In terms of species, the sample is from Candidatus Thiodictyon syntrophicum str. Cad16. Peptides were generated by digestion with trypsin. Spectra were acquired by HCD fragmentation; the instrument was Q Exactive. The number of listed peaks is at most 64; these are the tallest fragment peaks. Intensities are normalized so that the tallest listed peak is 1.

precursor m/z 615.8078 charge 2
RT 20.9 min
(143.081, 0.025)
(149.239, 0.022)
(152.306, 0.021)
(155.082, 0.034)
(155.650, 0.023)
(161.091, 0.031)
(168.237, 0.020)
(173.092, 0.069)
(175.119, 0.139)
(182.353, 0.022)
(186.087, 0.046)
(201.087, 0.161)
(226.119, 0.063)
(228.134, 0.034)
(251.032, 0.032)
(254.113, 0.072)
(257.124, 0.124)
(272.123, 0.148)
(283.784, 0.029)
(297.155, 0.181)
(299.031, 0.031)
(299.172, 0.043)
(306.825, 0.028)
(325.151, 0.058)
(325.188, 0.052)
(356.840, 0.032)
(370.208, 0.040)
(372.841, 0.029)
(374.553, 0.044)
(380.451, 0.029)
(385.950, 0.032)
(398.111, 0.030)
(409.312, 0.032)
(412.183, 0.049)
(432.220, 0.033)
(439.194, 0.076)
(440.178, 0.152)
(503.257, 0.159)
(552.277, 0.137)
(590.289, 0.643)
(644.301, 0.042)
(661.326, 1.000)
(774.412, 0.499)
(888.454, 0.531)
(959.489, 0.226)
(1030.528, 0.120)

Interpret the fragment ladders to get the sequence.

Precursor record: m/z 615.8078 | charge 2+ | neutral mass 1229.601 Da.

y series, read from the C-terminus, starting from water plus a proton (19.018):
y1 175.119: +156.101 = R
y3 432.220: +257.101 = a mass that would fit A + W, or E + Q
y4 503.257: +71.037 = A
y5 590.289: +87.032 = S
y6 661.326: +71.037 = A
y7 774.412: +113.086 = L/I
y8 888.454: +114.042 = N
y9 959.489: +71.035 = A
y10 1030.528: +71.039 = A
MH+ - last y ion: 200.08 = a mass that would fit A + E, or C + P

b series, N-terminal end first, starting from the mass of a proton (1.007):
b2 201.087: +200.080 = a mass that would fit A + E, or C + P
b3 272.123: +71.036 = A

Reading, N- to C-terminus: [200.080 Da]AANLASA[257.101 Da]R (unresolved stretches are given as masses). Mass does not tell L from I, so L stands for either.

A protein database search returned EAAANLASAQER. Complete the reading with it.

200.080 = EA (calculated 200.080)
257.101 = QE (calculated 257.101)
The whole peptide comes to 1229.600 Da, against 1229.601 measured.

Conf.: 0.99
Labelled peaks: 175.119: y1, 432.220: y3, 503.257: y4, 590.289: y5, 661.326: y6, 774.412: y7, 888.454: y8, 959.489: y9, 1030.528: y10, 201.087: b2, 272.123: b3, 644.301: y6-NH3, 254.113: b3-H2O, 325.151: b4-H2O, 439.194: b5-H2O, 440.178: b5-NH3, 552.277: b6-H2O, 173.092: a2, 143.081: int AA, 186.087: int AN, 228.134: int NL, 257.124: int AAN, 299.172: int ANL, 370.208: int AANL